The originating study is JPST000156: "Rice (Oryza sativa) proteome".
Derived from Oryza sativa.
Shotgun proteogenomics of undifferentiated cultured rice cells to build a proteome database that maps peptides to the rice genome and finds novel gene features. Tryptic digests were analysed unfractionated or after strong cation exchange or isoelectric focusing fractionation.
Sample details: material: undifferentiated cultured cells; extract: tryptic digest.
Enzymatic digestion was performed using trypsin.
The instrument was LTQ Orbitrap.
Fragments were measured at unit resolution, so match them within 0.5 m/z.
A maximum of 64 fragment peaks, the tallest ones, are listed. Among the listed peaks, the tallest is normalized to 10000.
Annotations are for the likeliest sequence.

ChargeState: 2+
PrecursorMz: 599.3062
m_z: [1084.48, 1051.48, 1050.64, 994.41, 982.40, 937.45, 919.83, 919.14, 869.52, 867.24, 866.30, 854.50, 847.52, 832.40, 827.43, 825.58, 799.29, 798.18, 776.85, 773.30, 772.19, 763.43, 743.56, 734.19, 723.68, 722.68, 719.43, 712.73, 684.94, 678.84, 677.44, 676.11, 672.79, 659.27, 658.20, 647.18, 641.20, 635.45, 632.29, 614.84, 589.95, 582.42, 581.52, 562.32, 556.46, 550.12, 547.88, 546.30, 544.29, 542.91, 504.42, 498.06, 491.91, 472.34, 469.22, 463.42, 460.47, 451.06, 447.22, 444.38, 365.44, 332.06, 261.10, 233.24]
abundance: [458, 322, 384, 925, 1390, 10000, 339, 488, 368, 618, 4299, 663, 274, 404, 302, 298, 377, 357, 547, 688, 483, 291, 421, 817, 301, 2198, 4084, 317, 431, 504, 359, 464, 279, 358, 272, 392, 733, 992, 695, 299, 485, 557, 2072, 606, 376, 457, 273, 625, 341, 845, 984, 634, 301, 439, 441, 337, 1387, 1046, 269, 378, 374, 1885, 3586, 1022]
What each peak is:
y4 447.22
y5 504.42
y6 632.29
y7 719.43
y8 866.30
y9 937.45
y10 1084.48
y10++ 542.91
b3 332.06
b9 994.41
b10 1051.48
y9-H2O++ 460.47
b7-NH3 734.19
a2 233.24
y3 or b2 261.10
y8 13C 867.24
Possible peptides:
#1 LFAFSQGWGGK 0.99
PTMs: none; Elemental formula: C58H80N14O14; Calculated mass: 1196.5978 Da; Precursor mass error: +0.0 ppm; Share of listed intensity explained: 56%; Backbone bonds with an ion: 9 of 10; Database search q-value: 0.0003; Stretches of unproven order: W8-G9